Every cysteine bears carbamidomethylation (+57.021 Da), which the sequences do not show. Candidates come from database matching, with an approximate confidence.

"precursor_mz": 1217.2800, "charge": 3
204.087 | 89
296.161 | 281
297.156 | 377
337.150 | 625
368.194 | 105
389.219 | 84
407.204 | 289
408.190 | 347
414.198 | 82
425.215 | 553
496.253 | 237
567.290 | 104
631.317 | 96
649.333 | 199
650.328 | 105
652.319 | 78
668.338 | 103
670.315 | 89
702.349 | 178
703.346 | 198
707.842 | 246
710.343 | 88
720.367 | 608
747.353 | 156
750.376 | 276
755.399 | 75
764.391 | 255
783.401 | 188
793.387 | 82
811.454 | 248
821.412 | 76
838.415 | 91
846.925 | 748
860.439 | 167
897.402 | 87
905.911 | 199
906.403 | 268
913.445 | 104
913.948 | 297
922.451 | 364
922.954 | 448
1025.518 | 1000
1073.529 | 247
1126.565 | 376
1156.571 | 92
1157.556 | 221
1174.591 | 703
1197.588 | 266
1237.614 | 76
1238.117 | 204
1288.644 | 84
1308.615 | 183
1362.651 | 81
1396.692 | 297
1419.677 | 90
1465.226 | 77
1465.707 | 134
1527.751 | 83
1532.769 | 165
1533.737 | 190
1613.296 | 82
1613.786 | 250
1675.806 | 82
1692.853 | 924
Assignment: QPQAPPTPQQTPSTQAQGLPAQAQATPQHQQQLF isolated at M+1 (confidence 90%)
Formula: C158H246N48O52 | Monoisotopic mass: 3647.8081 Da | Organism: Homo sapiens | Neutral mass: 3648.818 Da (M+1 peak)
Identified fragments: {"1025.518": "y8", "1692.853": "y15", "846.925": "y15++", "1174.591": "b11", "337.150": "b3-NH3", "720.367": "b7", "425.215": "b4", "297.156": "internal PQA", "1126.565": "y9", "408.190": "b4-NH3", "1396.692": "y12", "407.204": "b4-H2O", "296.161": "internal PPT", "1197.588": "y10", "1613.786": "b31-NH3++ iso1", "1073.529": "b10", "496.253": "internal PAQAQ", "1157.556": "b11-NH3", "1238.117": "y23++", "649.333": "internal PPTPQQ", "703.346": "b7-NH3", "1308.615": "y11-NH3", "702.349": "b7-H2O", "747.353": "internal PQHQQQ", "368.194": "internal PAQA", "567.290": "internal PAQAQA", "1156.571": "b11-H2O", "838.415": "y15-NH3++", "389.219": "y3-H2O", "1288.644": "y24++", "1613.296": "b31-NH3++", "414.198": "internal QTPS", "1675.806": "y15-NH3", "1465.226": "y27++"}

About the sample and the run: The sample is from Homo sapiens. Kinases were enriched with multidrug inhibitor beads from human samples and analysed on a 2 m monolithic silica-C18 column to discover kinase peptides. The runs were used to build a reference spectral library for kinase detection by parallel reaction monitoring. Sample conditions: extract: multidrug inhibitor bead kinase enrichment; method: 2 m monolithic silica-C18 column, Q Exactive. Precursors were fragmented using HCD.